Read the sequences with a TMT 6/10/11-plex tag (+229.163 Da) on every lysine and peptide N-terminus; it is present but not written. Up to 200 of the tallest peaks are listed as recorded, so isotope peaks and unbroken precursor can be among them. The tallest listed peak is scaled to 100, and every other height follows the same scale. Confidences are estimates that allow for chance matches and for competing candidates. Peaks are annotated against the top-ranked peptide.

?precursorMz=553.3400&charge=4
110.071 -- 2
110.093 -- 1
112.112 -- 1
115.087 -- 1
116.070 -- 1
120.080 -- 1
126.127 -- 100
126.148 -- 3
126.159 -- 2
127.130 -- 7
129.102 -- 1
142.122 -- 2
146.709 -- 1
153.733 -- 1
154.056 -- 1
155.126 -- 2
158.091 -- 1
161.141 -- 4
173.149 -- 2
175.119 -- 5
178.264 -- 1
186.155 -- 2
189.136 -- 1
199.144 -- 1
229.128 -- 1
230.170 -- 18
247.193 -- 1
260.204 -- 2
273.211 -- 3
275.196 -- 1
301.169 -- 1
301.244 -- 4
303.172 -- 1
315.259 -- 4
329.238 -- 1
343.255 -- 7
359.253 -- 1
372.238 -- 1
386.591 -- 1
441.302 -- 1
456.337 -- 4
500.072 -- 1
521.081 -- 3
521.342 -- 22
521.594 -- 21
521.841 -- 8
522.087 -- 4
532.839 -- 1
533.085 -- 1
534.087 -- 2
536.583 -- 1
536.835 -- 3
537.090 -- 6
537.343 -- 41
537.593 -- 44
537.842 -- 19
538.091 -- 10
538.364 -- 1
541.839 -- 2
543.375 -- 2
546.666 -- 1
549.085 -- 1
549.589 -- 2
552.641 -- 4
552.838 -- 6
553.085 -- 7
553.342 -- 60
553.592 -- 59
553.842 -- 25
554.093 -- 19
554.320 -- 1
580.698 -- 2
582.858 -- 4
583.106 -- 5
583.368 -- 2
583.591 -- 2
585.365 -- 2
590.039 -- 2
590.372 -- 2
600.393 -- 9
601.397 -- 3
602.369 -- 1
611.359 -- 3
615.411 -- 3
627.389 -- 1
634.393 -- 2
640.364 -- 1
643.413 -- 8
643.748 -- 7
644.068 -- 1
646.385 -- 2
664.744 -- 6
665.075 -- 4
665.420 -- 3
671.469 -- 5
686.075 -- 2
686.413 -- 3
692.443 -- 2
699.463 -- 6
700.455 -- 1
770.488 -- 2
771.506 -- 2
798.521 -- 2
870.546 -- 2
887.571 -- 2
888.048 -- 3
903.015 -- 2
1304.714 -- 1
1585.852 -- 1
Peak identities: y1 +R = 175.119; y2 +Q = 303.172; b1 +I = 343.255; b2 +L = 456.337; b3 +S = 543.375; b4 +G = 600.393; b5 +V = 699.463; b6 +V = 798.521; y1-17 = 158.091; a1 = 315.259; a5 = 671.469; prec-64^4 = 537.343; prec-17^4 = 549.085; prec^4 = 553.342; intact tag = 230.170; reporter ion = 126.127; reporter ion = 127.130; prec-64^4+i = 537.593; prec-64^4+2i = 537.842; prec-64^4+3i = 538.091; prec^4+i = 553.592; prec^4+2i = 553.842; prec^4+3i = 554.093; b4+i = 601.397
Proposed sequence: ILSGVVTKM(ox)KM(ox)QR - strong
Calculated monoisotopic mass: 2209.3259 Da
Precursor mass error: +2.3 ppm
Matched intensity: 66%
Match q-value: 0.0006
Precursor neutral mass: 2209.331 Da
Residues the ladder does not order: T7-M11

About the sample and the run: The study's record names Homo sapiens and Rattus norvegicus. Proteolysis: Arg-C. The measurements used Orbitrap Fusion Lumos as the mass spectrometer and HCD for fragmentation.